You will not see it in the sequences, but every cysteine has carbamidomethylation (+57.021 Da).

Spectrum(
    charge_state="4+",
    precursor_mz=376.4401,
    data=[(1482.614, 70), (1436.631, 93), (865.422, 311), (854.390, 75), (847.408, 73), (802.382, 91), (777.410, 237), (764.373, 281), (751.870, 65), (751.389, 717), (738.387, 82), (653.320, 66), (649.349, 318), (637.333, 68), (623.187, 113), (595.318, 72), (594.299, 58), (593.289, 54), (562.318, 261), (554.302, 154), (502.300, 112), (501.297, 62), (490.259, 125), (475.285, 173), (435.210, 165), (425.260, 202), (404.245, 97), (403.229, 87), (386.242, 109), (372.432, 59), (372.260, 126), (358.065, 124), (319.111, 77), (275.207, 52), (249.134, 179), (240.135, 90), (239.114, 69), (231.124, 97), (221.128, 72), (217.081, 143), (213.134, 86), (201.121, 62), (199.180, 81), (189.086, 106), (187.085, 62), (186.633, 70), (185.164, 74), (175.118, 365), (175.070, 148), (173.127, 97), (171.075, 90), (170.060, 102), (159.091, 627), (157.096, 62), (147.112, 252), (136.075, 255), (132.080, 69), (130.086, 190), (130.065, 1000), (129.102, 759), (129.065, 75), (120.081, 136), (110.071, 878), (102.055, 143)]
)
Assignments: y(1) +K 147.11, y(2) +K 275.21, y(3) +E 404.25, y(4) +A 475.29, y(5) +S 562.32, y(6) +S 649.35, y(7) +D 764.37, y(8) +T 865.42, b(6) 854.39, y(1)-18 129.10, y(1)-17 130.09, y(3)-18 386.24, y(8)-18 847.41, b(2)-17 249.13, b(3)-17 435.21, precursor^2+ 751.87, E immonium 102.06, H immonium 110.07, W immonium 159.09
Interpretation: KHWWTDSSAEKK - 0.99
PTMs: none; Elemental formula: C68H99N19O20; Calculated mass: 1501.7314 Da; Intensity explained: 44%; Organism: Homo sapiens; Observed mass: 1501.731 Da; Order taken from the database: K1-W4

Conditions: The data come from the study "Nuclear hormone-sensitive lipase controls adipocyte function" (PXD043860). The material is from Homo sapiens. The proteins were cleaved with trypsin. Source instrument: Q Exactive. Fragments with a clear isotope pattern were recalculated as singly charged ions.